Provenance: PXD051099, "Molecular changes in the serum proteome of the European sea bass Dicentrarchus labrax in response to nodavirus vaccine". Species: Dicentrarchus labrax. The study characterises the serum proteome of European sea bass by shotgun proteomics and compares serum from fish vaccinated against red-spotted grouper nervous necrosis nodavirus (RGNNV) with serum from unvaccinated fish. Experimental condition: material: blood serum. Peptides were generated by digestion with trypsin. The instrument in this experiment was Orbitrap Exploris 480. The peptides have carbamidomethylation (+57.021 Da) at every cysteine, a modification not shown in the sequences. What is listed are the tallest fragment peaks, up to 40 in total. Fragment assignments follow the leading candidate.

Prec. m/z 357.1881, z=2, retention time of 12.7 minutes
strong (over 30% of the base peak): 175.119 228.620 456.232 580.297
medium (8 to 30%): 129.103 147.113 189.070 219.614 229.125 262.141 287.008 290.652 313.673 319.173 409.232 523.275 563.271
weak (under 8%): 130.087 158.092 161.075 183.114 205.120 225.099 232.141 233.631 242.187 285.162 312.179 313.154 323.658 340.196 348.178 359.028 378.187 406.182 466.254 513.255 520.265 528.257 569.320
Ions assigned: 175.119 = y1 | 232.141 = y2 | 319.173 = y3 | 456.232 = y4 | 228.620 = y4 2+ | 569.320 = y5 | 285.162 = y5 2+ | 313.673 = y6 2+ | 158.092 = y1-NH3 | 219.614 = y4-H2O 2+
Proposed sequence: SGIHSGR (confident)
Precursor error: +0.0 ppm; Bond coverage: 6 of 6; Protein's organism: Dicentrarchus labrax; Neutral mass: 712.362 Da; Residues the ladder does not order: none
Probably co-isolated: MGGGPHR, 2+, precursor 356.17. Ions: 189.070 = b2 | 312.179 = y2 | 409.232 = y3 | 466.254 = y4 | 523.275 = y5 | 580.297 = y6